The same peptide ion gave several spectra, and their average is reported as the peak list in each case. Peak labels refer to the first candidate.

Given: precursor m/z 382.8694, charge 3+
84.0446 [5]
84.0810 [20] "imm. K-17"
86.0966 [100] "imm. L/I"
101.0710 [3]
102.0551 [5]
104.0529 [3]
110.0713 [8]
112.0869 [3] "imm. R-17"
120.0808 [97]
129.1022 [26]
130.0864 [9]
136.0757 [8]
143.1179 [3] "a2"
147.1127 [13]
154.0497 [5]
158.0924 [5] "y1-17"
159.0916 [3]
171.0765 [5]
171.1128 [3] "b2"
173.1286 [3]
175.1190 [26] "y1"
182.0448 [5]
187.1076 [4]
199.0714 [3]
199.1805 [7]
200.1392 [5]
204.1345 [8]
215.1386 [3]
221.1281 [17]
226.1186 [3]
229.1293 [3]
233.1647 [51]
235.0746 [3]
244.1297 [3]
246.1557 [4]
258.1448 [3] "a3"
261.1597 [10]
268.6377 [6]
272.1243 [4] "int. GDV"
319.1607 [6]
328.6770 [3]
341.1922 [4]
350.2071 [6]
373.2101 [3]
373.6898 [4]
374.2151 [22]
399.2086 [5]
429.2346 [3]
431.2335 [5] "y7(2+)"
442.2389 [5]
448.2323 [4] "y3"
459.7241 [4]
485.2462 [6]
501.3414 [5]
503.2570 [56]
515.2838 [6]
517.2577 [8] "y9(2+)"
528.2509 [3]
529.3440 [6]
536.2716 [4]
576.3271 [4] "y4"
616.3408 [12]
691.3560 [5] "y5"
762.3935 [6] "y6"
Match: IGDVADKIC(+57.02)R (confidence 99%)
Molecular formula: C47H83N15O16S
Matched intensity: 29%
Bonds covered: 8 of 9
Protein's organism: Escherichia coli

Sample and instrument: Organism(s): Escherichia coli. Fragmented by HCD.